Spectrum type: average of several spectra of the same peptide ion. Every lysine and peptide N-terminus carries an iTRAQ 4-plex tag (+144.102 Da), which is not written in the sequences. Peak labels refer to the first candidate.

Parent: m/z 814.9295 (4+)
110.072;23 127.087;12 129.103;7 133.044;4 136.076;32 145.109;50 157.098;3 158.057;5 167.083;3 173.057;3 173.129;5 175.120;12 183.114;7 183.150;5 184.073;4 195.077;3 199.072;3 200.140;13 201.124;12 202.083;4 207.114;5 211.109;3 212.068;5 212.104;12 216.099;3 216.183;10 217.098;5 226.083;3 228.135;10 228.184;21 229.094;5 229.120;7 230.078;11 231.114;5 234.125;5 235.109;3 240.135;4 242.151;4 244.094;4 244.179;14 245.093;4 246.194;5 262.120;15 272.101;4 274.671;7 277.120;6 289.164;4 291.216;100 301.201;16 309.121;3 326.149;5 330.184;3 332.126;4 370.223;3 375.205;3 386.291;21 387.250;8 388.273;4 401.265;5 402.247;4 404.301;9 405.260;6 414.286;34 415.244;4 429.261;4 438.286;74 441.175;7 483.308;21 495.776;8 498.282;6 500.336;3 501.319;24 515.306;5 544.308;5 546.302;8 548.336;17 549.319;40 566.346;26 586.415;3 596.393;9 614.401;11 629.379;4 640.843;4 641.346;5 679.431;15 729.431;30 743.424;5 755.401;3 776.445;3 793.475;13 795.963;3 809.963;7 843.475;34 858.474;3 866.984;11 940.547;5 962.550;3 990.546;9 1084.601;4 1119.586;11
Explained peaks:
291.216	y1
438.286	y2
566.346	y3
679.431	y4
793.475	y5
940.547	y6
1084.601	y8
244.179	b1
301.201	b2
414.286	b3
501.319	b4
614.401	b5
729.431	b6
843.475	b7
990.546	b8
1119.586	b9
809.963	b12(2+)
866.984	b13(2+)
548.336	y3-H2O
549.319	y3-NH3
776.445	y5-NH3
483.308	b4-H2O
596.393	b5-H2O
858.474	b13-NH3(2+)
216.183	a1
386.291	a3
586.415	a5
962.550	a8
173.057	DG internal
173.129	LS-CO internal
183.114	LS-H2O internal
200.140	VQ-CO internal
201.124	LS internal
202.083	DN-CO internal
207.114	SF-CO internal
212.104	NP internal
217.098	SF-H2O internal
228.135	VQ internal
229.094	NN internal
229.120	LD internal
230.078	DN internal
234.125	NF-CO internal
235.109	SF internal
242.151	IQ internal
262.120	NF internal
277.120	FE internal
326.149	NPN internal
375.205	FNI internal
387.250	KN internal
401.265	QK internal
441.175	PNND internal
500.336	VQK internal
515.306	QKN internal
629.379	EVQK internal
145.109	intact tag
Candidate: VGLSLDNFEVQKNPNNDGSFNIQFK [0.99]
PTMs: only the fixed ones
Formula: C137[13C]9H226N37[15N]3O44
Monoisotopic mass: 3255.6890 Da
Backbone bonds with an ion: 18 of 24
Residues whose order the peaks leave open: V10-K12, P14-D17, G18-S19

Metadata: The material is from Plasmodium falciparum. The technique used to fragment the peptides was HCD.